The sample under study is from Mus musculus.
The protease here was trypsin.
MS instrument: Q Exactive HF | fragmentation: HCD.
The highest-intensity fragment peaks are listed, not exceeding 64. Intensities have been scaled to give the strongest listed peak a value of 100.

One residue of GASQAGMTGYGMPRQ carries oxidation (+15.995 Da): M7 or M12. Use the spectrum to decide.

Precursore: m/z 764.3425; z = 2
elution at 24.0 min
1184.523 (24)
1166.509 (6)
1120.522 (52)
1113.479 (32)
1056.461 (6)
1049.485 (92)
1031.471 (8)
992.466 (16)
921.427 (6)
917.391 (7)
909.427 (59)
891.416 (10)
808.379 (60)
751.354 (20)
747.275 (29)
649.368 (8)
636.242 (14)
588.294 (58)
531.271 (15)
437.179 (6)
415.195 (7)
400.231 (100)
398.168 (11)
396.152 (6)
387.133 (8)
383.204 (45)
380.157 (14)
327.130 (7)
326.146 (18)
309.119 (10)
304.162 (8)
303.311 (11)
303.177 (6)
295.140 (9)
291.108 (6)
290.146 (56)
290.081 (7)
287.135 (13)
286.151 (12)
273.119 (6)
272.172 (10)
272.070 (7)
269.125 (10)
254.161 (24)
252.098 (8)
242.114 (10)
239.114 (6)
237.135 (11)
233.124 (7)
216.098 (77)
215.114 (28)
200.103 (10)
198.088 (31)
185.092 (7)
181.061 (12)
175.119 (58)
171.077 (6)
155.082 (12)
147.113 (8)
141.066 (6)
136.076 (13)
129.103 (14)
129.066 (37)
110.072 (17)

M7 fits y5 at 588.294, y7 at 808.379 and y8 at 909.427; the alternative, M12, fails to. site: M7 | peptide: GASQAGM[Oxidation]TGYGMPRQ.

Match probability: 0.99
Assignments:
b2 129.07
imm Y 136.08
b3-H2O 198.09
int. QA 200.10
b3 216.10
int. PR 254.16
int. ASQ-H2O 269.13
y2-NH3 286.15
int. ASQ 287.14
y2 303.18
b4-H2O 326.15
b4-NH3 327.13
y3-NH3 383.20
b5-NH3 398.17
y3 400.23
b5 415.20
y4 531.27
y5 588.29
y6 751.35
y7 808.38
y8-H2O 891.42
y8 909.43
y9-CH4SO 992.47
y10-CH4SO 1049.49
y9 1056.46
y10 1113.48
y11-CH4SO 1120.52
y11-H2O 1166.51
y11 1184.52